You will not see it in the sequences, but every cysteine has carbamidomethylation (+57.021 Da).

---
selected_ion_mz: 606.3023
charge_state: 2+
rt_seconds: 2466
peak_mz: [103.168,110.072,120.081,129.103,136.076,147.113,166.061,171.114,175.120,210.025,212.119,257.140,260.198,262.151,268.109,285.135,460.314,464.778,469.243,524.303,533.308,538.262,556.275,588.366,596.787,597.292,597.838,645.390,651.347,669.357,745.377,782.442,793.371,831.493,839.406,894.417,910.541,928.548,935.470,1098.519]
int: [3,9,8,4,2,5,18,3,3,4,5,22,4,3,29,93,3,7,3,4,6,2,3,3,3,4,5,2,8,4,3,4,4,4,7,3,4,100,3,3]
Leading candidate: no peptide assigned
Precursor neutral mass: 1210.590 Da

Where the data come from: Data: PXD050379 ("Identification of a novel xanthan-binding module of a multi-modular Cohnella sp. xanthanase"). The sample comes from Cohnella sp. Sample conditions: strain: 56 VKM B-36720; genome: JAZDQE000000000; material: culture supernatant (secretome); extract: in-gel tryptic digest. The enzyme used for digestion was trypsin. Fragmentation: HCD; instrument: Q Exactive HF.